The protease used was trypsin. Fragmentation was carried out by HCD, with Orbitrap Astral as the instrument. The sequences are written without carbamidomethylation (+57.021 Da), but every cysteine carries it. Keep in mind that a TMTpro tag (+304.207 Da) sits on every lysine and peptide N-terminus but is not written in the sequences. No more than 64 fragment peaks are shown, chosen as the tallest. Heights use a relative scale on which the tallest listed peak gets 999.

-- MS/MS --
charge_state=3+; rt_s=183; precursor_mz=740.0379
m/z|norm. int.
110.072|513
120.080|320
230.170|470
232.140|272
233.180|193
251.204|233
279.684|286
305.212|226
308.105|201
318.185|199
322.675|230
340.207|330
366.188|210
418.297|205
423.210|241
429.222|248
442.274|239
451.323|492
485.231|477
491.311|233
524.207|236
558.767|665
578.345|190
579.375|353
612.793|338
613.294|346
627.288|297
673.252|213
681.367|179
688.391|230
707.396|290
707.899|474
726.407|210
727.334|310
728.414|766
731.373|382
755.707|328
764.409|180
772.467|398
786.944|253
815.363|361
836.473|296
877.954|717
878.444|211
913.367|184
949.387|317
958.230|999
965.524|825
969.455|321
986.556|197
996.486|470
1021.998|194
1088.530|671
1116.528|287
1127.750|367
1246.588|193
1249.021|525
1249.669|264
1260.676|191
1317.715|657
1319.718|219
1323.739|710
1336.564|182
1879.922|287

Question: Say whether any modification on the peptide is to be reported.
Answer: Negative.

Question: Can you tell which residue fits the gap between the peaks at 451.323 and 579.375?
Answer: The interval measures 128.052 and matches glutamine (Q), residue mass 128.059.

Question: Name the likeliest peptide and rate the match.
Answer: HGYFCFHEAADQK - 0.99

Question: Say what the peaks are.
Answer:
110.072  imm. H
120.080  imm. F
305.212  tag ion
322.675  b3-H2O++
442.274  b1
451.323  y1
485.231  b5++
558.767  b6++
579.375  y2
627.288  b7++
727.334  b9++
836.473  y5
965.524  y6
969.455  b5
1088.530  a6
1116.528  b6
1249.669  y8